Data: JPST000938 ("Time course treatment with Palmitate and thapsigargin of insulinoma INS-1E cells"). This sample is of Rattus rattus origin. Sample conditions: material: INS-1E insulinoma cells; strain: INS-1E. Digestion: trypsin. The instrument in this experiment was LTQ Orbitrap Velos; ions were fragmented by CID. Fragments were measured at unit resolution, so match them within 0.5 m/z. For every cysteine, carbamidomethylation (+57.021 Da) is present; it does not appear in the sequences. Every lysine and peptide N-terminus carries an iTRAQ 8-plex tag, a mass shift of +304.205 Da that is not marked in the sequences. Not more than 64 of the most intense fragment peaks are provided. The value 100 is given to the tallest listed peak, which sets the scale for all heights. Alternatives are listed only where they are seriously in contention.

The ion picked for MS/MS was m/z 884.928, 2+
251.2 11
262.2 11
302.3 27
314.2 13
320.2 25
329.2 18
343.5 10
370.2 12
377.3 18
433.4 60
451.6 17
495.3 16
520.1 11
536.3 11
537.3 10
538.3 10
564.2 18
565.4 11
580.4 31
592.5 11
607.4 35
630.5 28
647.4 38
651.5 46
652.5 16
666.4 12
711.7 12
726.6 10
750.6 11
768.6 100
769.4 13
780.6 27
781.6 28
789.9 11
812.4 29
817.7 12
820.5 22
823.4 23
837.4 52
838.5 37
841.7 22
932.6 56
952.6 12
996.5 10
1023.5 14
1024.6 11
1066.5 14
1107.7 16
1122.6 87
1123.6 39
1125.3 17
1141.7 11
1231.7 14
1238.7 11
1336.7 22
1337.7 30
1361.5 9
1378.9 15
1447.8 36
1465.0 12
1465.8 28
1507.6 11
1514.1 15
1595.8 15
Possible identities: {"QVDVADTESEESR": 0.99}
Theoretical neutral mass: 1767.8430 Da | Backbone bonds with an ion: 8 of 12 | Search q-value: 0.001 | Measured neutral mass: 1767.841 Da | Order not fixed by the main ion series: V2-D3, T7-E8, S9-E10, S12-R13
Labelled peaks: 262.2 y2 | 433.4 b1 | 607.4 y5 | 630.5 b3-NH3 | 647.4 b3 | 837.4 y7 | 932.6 b6 | 952.6 y8 | 1023.5 y9 | 1024.6 y9 isotope | 1122.6 y10 | 1123.6 y10 isotope | 1231.7 b9-H2O | 1336.7 y12 | 1378.9 b10 | 1507.6 b11